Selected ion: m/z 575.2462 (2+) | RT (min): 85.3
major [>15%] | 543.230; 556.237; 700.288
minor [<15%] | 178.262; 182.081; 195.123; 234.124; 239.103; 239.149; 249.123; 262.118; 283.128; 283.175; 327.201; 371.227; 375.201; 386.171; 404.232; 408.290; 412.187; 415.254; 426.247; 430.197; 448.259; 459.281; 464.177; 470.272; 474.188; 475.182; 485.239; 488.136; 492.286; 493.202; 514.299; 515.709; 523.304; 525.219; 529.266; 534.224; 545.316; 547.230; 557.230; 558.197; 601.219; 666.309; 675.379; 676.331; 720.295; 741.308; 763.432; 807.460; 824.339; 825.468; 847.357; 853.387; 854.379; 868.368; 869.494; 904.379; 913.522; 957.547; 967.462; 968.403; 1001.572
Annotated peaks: b2 = 262.118 | a2 = 234.124 | y1 = 182.081 | b7 = 853.387 | y6 = 741.308
Proposed sequence: NFFPEAFDY
Chance of being right: 70%
Measured neutral mass: 1148.478 Da

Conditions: The sample originates from Homo sapiens. The sample: material: brain tumor tissue; clinical group: medulloblastoma; extract: HLA class I immunoprecipitation (W6/32). The peptides were not produced by a protease digestion step. MS2 spectra: CID, acquired on Orbitrap Fusion Lumos.